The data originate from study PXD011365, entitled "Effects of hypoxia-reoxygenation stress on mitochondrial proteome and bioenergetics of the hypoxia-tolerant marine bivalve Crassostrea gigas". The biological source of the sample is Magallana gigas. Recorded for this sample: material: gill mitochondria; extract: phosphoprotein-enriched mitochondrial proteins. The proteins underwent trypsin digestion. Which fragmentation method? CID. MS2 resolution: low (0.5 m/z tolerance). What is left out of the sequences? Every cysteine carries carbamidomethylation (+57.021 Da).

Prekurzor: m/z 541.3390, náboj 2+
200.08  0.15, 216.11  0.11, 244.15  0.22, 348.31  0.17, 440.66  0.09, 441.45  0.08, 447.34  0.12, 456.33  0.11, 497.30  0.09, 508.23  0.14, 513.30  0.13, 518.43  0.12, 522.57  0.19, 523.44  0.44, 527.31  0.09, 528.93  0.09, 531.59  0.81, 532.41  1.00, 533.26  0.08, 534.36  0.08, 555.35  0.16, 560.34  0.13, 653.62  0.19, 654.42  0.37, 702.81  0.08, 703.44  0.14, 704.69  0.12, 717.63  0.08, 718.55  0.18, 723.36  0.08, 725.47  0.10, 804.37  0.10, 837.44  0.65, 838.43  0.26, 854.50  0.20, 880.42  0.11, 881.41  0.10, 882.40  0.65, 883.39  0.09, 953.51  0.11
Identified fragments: 456.33 y4, 555.35 y5, 654.42 y6, 725.47 y7, 854.50 y8, 953.51 y9, 527.31 b5, 837.44 y8-NH3, 200.08 a2, 532.41 prec-H2O^2+, 838.43 y8-NH3 isotope
Proposed sequence: KVEAVVAPIR (confidence 0.99)
Modifications: none
Precursor mass error: -1.9 ppm
Backbone bonds with an ion: 6 of 9
Observed mass: 1080.663 Da
Order not shown by the fragments: A7-R10